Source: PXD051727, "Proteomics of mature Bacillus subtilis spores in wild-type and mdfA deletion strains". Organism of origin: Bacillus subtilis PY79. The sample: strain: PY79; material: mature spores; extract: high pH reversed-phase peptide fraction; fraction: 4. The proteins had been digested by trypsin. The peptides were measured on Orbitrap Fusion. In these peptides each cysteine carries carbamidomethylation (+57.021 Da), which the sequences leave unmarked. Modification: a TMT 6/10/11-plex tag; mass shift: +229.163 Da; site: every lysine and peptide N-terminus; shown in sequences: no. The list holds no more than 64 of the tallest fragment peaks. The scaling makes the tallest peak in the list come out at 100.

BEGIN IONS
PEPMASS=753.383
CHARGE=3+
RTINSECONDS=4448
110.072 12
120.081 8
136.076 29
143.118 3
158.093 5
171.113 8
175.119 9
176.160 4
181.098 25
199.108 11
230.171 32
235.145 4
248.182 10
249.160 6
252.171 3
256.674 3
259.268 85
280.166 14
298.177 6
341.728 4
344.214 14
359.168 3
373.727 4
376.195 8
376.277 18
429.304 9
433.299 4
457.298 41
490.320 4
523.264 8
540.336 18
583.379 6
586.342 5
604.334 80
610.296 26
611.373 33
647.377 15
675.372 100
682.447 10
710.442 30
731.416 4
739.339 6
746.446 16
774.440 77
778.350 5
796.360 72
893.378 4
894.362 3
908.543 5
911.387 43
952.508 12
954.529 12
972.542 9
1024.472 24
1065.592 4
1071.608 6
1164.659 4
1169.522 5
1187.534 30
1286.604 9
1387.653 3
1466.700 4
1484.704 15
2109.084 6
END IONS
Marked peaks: 175.119 = y1 +R, 376.195 = y4 +GSG, 523.264 = y5 +F, 610.296 = y6 +S, 739.339 = y7 +E, 796.360 = y8 +G, 911.387 = y9 +N[+0.9840], 1024.472 = y10 +L, 1187.534 = y11 +Y, 1286.604 = y12 +V, 1387.653 = y13 +T, 1484.704 = y14 +P, 344.214 = b1 +N, 457.298 = b2 +I, 604.334 = b3 +M[+15.9949], 675.372 = b4 +A, 774.440 = b5 +V, 972.542 = b7 +PT, 1071.608 = b8 +V, 158.093 = y1-NH3, 359.168 = y4-NH3, 778.350 = y8-H2O, 893.378 = y9-H2O, 894.362 = y9-NH3, 1169.522 = y11-H2O, 1466.700 = y14-H2O, 540.336 = b3-CH4SO, 611.373 = b4-CH4SO, 710.442 = b5-CH4SO, 908.543 = b7-CH4SO, 954.529 = b7-H2O, 429.304 = a2, 647.377 = a4, 746.446 = a5, 143.118 = int(AV-CO), 171.113 = int(AV), 181.098 = int(PT-H2O), 199.108 = int(PT), 280.166 = int(VPT-H2O), 298.177 = int(VPT), 120.081 = imm(F), 136.076 = imm(Y), 230.171 = whole tag
Peptide candidates:
1. NIM[+15.9949]AVPTVYLN[+0.9840]GESFGSGR (0.99)
Formula: C96[13C]4H157N24[15N]O32S | Theoretical neutral mass: 2257.1252 Da